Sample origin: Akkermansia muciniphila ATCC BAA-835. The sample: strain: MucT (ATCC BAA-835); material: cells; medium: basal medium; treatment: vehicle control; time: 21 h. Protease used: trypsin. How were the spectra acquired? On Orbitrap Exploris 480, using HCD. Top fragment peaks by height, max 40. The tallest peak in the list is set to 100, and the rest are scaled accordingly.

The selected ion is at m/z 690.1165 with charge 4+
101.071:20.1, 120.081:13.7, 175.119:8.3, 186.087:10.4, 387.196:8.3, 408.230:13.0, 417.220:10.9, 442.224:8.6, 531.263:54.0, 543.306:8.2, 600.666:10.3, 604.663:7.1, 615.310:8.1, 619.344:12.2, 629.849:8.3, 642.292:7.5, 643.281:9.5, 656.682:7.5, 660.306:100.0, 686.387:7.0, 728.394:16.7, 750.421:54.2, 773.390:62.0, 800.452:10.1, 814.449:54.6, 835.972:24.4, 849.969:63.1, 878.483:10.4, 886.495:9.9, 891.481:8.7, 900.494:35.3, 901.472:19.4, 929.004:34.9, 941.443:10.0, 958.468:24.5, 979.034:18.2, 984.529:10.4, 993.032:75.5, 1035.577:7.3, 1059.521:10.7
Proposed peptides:
* SLREELFNLRLQQATGQLENNQR: 0.99
Modified residues: none
Molecular formula: C116H193N39O39
Monoisotopic mass: 2756.4318 Da
Cleavages seen: 14 of 22
Observed mass: 2756.437 Da
Order not fixed by the main ion series: S1-E5, F7-R10, N21-Q22
Labelled peaks:
* 175.119 = y1
* 417.220 = y3
* 531.263 = y4
* 660.306 = y5
* 773.390 = y6
* 387.196 = y6^2+
* 958.468 = y8
* 1059.521 = y9
* 615.310 = b5
* 728.394 = b6
* 629.849 = b10^2+
* 686.387 = b11^2+
* 750.421 = b12^2+
* 814.449 = b13^2+
* 543.306 = b13^3+
* 849.969 = b14^2+
* 900.494 = b15^2+
* 600.666 = b15^3+
* 929.004 = b16^2+
* 993.032 = b17^2+
* 642.292 = y5-18
* 643.281 = y5-17
* 442.224 = y7-18^2+
* 941.443 = y8-17
* 891.481 = b15-18^2+
* 186.087 = int(GQ)
* 101.071 = immonium Q
* 120.081 = immonium F